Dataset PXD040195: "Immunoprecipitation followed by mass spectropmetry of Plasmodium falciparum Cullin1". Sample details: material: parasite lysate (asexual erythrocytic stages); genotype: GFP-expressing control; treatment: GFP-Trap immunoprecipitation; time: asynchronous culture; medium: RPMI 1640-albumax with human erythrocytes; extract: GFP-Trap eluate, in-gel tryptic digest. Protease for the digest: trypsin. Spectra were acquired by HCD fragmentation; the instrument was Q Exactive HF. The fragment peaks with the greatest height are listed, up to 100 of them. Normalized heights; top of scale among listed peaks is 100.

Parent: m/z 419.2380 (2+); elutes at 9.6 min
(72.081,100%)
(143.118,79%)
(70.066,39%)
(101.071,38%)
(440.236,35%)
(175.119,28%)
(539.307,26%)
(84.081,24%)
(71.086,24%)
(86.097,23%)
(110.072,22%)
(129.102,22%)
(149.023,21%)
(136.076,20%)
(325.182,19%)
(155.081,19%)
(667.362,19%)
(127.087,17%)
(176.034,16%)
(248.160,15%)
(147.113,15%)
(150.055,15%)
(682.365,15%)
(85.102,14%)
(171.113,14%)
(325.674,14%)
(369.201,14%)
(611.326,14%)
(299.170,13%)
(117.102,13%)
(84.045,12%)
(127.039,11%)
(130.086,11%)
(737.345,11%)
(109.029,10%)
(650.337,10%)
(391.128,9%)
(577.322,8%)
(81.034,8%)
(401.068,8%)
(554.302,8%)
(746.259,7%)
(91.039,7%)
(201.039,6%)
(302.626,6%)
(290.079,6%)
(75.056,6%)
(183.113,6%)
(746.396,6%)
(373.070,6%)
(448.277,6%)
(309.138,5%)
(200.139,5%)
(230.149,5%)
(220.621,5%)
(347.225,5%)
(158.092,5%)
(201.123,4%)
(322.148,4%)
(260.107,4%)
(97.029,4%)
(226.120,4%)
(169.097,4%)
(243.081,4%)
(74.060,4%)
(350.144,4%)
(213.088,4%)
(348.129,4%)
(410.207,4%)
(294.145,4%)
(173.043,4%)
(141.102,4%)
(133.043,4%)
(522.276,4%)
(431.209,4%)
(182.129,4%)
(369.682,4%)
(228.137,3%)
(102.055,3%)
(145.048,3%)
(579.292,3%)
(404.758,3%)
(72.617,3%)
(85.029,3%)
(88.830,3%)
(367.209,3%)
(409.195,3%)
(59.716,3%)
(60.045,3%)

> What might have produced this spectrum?
GIQVAGHR [95%]

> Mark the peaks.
{"y1": 175.119, "y3": 369.201, "y4": 440.236, "y4(2+)": 220.621, "y5": 539.307, "y6": 667.362, "b2": 171.113, "b3": 299.170, "y1-NH3": 158.092, "y5-NH3": 522.276, "y6-NH3": 650.337, "y6-NH3(2+)": 325.674, "a2": 143.118, "imm(V)": 72.081, "imm(Q-NH3)": 84.045, "imm(L/I)": 86.097, "imm(Q)": 101.071, "imm(H)": 110.072}

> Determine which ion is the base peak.
The peak at m/z 72.081 comes from imm(V), that is, the immonium ion of valine.

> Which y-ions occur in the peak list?
y1, y3, y4, y5 and y6.

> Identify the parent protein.
serine--tRNA ligase (PF3D7_0717700, Q8IBS3), residues 195 to 202.